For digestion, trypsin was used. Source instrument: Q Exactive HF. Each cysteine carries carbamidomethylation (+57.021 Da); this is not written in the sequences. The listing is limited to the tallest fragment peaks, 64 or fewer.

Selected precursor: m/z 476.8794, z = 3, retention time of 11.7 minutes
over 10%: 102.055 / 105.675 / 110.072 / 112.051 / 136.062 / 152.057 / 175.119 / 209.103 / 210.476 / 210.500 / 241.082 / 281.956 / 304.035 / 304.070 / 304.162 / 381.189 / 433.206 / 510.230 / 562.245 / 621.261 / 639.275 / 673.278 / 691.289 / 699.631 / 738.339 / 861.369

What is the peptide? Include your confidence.
HATAEEVEEEER
How sure: very strong, 99%

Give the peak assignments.
102.055 imm. E, 110.072 imm. H, 175.119 y1, 209.103 b2, 304.162 y2, 381.189 b4, 433.206 y3, 510.230 b5, 562.245 y4, 621.261 b6-H2O, 639.275 b6, 673.278 y5-H2O, 691.289 y5, 738.339 b7